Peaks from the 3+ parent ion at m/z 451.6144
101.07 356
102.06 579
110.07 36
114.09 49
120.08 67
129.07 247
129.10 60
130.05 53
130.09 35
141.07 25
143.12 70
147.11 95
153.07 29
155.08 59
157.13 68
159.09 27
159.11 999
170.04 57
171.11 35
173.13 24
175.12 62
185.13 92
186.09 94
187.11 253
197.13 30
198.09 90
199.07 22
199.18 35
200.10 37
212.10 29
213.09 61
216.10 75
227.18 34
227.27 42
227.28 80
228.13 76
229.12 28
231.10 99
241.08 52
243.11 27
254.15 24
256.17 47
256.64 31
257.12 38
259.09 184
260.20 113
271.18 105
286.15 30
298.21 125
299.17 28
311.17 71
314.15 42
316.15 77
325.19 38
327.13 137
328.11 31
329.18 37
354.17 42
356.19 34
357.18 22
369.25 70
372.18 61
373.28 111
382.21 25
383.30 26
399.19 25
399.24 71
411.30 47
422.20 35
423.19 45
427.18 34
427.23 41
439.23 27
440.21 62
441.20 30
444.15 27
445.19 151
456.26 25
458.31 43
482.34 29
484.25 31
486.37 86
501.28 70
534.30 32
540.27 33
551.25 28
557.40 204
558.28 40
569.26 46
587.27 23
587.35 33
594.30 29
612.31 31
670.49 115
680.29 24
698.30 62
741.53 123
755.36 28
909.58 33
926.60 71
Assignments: 101.07 (a2), 129.07 (b2), 129.10 (y1-H2O), 130.09 (y1-NH3), 147.11 (y1), 186.09 (int. AGG), 200.10 (b3), 228.13 (int. GGI), 256.17 (int. ALA), 257.12 (b4), 260.20 (y2), 286.15 (a5), 298.21 (int. LAL), 299.17 (int. IGQ), 314.15 (b5), 356.19 (int. GIGQ), 369.25 (int. ALAL), 373.28 (y3), 399.24 (a6), 411.30 (int. LALL), 427.23 (b6), 456.26 (a7), 484.25 (b7), 486.37 (y4), 557.40 (y5), 594.30 (b8-H2O), 612.31 (b8), 670.49 (y6), 741.53 (y7), 909.58 (y9-NH3), 926.60 (y9)
Candidate: GAAGGIGQALALLLK
Chance of being right: 99%
Mods: none | Elemental formula: C61H109N17O17 | Calculated mass: 1351.8187 Da | Precursor error: +1.9 ppm | Termini: one end was not made by the enzyme | Order taken from the database: G1-A2

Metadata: Peptides were generated by digestion with trypsin. Fragmentation method: HCD.